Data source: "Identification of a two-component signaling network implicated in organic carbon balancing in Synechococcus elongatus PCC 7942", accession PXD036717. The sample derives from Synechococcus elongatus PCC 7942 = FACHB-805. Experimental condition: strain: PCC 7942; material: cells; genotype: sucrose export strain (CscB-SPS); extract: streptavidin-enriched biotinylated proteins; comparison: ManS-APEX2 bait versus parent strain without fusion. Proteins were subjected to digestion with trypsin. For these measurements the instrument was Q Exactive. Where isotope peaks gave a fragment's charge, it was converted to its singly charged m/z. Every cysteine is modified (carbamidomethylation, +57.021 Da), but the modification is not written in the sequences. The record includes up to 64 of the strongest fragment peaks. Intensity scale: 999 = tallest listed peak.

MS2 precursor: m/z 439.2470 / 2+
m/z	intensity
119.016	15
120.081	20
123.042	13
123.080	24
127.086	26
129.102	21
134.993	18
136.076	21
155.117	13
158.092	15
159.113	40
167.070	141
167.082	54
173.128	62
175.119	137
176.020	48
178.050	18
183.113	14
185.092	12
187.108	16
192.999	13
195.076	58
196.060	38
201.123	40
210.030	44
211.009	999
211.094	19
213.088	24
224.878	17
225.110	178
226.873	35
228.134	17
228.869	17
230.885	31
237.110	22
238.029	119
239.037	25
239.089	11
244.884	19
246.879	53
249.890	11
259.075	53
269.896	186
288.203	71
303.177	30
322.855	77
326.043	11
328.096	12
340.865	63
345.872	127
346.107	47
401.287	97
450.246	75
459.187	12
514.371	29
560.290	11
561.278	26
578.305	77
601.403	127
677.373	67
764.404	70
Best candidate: LSVQFGAR (confidence 99%)
Matched intensity: 17%
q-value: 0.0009
Neutral mass: 876.479 Da
Explained peaks: 120.08 Imm-F | 158.09 y(1)-NH3 | 173.13 a(2) | 175.12 y(1) | 183.11 b(2)-H2O | 201.12 b(2) | 303.18 y(3) | 450.25 y(4) | 561.28 y(5)-NH3 | 578.31 y(5) | 677.37 y(6) | 764.40 y(7)